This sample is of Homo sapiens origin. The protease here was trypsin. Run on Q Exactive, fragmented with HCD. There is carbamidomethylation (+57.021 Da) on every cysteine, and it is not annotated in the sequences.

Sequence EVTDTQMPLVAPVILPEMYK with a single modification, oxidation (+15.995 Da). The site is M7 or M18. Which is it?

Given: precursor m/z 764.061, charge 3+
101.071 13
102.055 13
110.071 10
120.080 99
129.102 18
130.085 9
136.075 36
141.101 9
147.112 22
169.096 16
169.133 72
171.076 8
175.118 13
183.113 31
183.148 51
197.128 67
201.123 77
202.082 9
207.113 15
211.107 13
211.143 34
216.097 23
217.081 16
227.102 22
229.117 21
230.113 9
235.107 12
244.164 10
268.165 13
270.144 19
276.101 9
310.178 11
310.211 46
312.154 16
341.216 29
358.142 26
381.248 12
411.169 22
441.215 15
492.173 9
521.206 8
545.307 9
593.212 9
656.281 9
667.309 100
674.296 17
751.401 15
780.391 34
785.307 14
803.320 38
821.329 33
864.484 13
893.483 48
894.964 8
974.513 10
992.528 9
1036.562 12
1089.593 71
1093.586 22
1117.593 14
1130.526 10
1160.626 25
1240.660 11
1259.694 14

Modification at M7 explains y5 at 667.309, y7 at 893.483 and y9 at 1089.593; modification at M18 does not. The modification is on M7: EVTDTQM(ox)PLVAPVILPEMYK.

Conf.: very strong, 99%
What each peak is: [(101.071, "immonium Q"), (102.055, "a1"), (129.102, "y1-H2O"), (130.085, "y1-NH3"), (136.075, "immonium Y"), (141.101, "internal AP-CO"), (147.112, "y1"), (169.096, "internal AP"), (169.133, "internal PV-CO"), (183.148, "internal PL-CO"), (197.128, "internal PV"), (201.123, "a2"), (211.107, "b2-H2O"), (211.143, "internal PL"), (217.081, "internal TD"), (227.102, "internal PE"), (229.117, "b2"), (230.113, "internal TQ"), (268.165, "internal VAP"), (276.101, "internal QM(ox)"), (310.178, "y2"), (310.211, "internal PLV"), (312.154, "b3-H2O"), (358.142, "internal PEM"), (381.248, "internal PLVA"), (441.215, "y3"), (492.173, "internal DTQM(ox)"), (521.206, "internal PEMY"), (545.307, "y9++"), (656.281, "b6-H2O"), (667.309, "y5"), (674.296, "b6"), (780.391, "y6"), (803.320, "b7-H2O"), (821.329, "b7"), (893.483, "y7"), (992.528, "y8"), (1089.593, "y9"), (1130.526, "b10"), (1160.626, "y10"), (1259.694, "y11")]